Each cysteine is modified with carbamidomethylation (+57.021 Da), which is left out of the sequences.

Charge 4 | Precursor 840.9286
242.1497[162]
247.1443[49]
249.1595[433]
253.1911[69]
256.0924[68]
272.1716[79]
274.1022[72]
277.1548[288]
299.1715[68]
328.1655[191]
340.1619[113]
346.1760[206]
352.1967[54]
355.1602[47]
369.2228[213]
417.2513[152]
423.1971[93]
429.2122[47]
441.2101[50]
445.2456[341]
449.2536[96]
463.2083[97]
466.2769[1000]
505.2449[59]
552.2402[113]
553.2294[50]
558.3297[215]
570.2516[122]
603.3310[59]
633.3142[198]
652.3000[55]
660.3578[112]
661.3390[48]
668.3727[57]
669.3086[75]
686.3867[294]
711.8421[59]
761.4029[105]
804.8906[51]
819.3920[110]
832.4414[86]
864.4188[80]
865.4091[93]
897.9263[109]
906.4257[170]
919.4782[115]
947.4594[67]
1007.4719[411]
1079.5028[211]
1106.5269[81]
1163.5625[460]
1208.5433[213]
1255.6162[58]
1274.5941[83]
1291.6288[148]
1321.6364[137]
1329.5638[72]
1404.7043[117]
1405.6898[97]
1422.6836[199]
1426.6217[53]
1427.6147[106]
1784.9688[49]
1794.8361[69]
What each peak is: 466.2769: y4, 445.2456: b4, 686.3867: b6, 558.3297: b5, 369.2228: y3, 1208.5433: y11, 1079.5028: y10, 346.1760: b3, 1422.6836: y13, 328.1655: b3-H2O, 242.1497: int IQ, 417.2513: a4, 1321.6364: y12, 570.2516: int PQNTE, 919.4782: y9, 340.1619: int PQN, 660.3578: y6, 897.9263: y17 2+, 761.4029: y7, 449.2536: y4-NH3, 832.4414: y8, 272.1716: y2, 274.1022: int GES, 1794.8361: y17, 256.0924: int GES-H2O, 947.4594: y18 2+, 711.8421: y13 2+, 603.3310: y5, 1255.6162: b11, 668.3727: b6-H2O, 352.1967: y3-NH3, 804.8906: y15 2+, 441.2101: y12 3+, 247.1443: int FV
Possible sequences:
1. PTFVIQPQNTEVLVGESVTLECSATGHPPPR: 0.99
Molecular formula: C147H234N40O48S
Monoisotopic mass: 3359.6820 Da
Mass error: +1.0 ppm
Cleavages seen: 20 of 30
From protein: Peroxidasin homolog (PXDN, Q92626)
Location: 342-372
Taxon: Homo sapiens
Further peaks fit a co-eluting peptide: YILQGVTSWGLGCAR/2 at m/z 840.93, with 277.1548: b2, 463.2083: y4, 633.3142: y6, 819.3920: y7, 906.4257: y8, 1007.4719: y9, 1163.5625: y11, 1291.6288: y12, 1404.7043: y13

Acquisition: This one is from Homo sapiens. Proteins were cut into peptides with trypsin. Fragmentation used: HCD.